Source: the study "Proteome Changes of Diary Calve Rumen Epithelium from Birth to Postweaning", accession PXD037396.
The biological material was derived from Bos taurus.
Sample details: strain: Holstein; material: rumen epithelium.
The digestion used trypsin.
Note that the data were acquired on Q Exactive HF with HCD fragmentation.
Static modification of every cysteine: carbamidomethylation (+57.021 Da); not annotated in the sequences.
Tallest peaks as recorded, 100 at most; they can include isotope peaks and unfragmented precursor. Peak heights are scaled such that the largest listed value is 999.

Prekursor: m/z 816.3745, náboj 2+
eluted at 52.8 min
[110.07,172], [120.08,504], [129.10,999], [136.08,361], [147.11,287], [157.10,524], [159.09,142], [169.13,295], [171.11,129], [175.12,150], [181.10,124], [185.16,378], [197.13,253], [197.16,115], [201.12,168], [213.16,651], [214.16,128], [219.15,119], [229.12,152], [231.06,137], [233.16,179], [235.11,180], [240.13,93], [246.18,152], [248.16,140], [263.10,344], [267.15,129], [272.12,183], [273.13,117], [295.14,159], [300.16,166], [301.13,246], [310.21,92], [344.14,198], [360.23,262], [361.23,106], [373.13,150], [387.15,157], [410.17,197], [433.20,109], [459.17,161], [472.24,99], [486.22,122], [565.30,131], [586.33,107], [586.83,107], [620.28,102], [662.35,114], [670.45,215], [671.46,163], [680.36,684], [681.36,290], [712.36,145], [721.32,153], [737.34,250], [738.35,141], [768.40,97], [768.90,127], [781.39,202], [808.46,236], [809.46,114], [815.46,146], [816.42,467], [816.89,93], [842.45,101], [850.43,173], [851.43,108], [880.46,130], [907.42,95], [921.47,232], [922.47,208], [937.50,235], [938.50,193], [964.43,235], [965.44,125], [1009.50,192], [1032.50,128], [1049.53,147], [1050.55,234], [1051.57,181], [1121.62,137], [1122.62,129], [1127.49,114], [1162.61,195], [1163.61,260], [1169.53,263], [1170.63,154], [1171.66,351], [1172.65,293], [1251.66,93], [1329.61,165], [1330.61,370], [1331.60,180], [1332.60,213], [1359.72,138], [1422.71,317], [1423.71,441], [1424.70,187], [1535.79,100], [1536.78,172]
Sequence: ADIYCEVCEFVVK
Probability: 90%
Modifications: only the fixed ones; Formula: C72H110N16O23S2; Precursor error: -1.6 ppm; Matched intensity: 17%; Bond coverage: 7 of 12; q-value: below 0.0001; Species: Bos taurus; Measured neutral mass: 1630.734 Da; Order taken from the database: A1-I3, C8-V11
Identified fragments: 129.10: y1-H2O; 120.08: Imm-F; 136.08: Imm-Y; 147.11: y1; 1169.53: y9; 1332.60: y10; 781.39: y6; 1009.50: y8; 300.16: b3; 246.18: y2; 880.46: y7
Probable co-eluting peptide: GVDDLDFFIGDEAIEKPTYATK (3+), giving 157.10: b2; 248.16: y2; 272.12: b3; 387.15: b4; 680.36: y6; 808.46: y7; 937.50: y8; 1121.62: y10; 1422.71: y13; 1535.79: y14